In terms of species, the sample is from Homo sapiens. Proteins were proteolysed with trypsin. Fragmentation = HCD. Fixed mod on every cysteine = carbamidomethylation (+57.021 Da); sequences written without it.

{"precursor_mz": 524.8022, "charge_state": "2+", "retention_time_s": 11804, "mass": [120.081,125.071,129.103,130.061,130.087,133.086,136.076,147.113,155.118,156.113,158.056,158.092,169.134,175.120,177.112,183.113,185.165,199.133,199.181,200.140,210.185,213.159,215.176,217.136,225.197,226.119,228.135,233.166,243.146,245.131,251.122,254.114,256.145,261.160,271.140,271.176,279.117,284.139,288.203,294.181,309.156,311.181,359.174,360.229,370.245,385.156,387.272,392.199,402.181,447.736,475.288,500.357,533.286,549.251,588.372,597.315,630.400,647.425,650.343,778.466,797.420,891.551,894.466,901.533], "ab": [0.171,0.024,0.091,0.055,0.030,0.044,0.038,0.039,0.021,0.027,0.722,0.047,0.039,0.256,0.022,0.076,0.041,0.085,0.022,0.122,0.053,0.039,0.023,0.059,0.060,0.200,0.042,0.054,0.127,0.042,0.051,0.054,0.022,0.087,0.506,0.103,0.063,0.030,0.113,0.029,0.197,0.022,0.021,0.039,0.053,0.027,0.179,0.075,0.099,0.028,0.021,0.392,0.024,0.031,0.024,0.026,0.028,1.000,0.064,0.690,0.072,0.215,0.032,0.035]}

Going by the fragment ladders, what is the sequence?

The 2+ precursor ion, m/z 524.8022, has neutral mass 1047.590 Da.

Start at 19.018 (water plus a proton) and follow the y series from the C-terminus:
y1 175.120: +156.102 = R
y2 288.203: +113.083 = L/I
y3 387.272: +99.069 = V
y4 500.357: +113.085 = L/I
y5 647.425: +147.068 = F
y6 778.466: +131.041 = M
y7 891.551: +113.085 = L/I
The whole peptide (MH+) lies 157.05 above the last y ion, matching N with the terminal +43.01

Starting from a proton (1.007), the b series reads from the N-terminus:
b1 158.056: +157.049 = N with the terminal +43.01
b2 271.140: +113.084 = L/I
b3 402.181: +131.041 = M
b4 549.251: +147.070 = F

Matched peptide: [+43.0058]-NLMFLVLR. Calculated mass: 1047.590 Da. The steps do not tell L from I, so the letters chosen there are not shown by the ladders.

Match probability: 99%
Peak assignments: 175.120 [y1], 288.203 [y2], 387.272 [y3], 500.357 [y4], 647.425 [y5], 778.466 [y6], 891.551 [y7], 158.056 [b1], 271.140 [b2], 402.181 [b3], 549.251 [b4], 158.092 [y1-NH3], 271.176 [y2-NH3], 370.245 [y3-NH3], 630.400 [y5-NH3], 254.114 [b2-NH3], 385.156 [b3-NH3], 130.061 [a1], 243.146 [a2], 185.165 [internal LV-CO], 213.159 [internal LV], 217.136 [internal LM-CO], 233.166 [internal FL-CO], 245.131 [internal LM], 251.122 [internal MF-CO], 261.160 [internal FL], 279.117 [internal MF], 360.229 [internal FLV], 392.199 [internal LMF], 120.081 [imm(F)]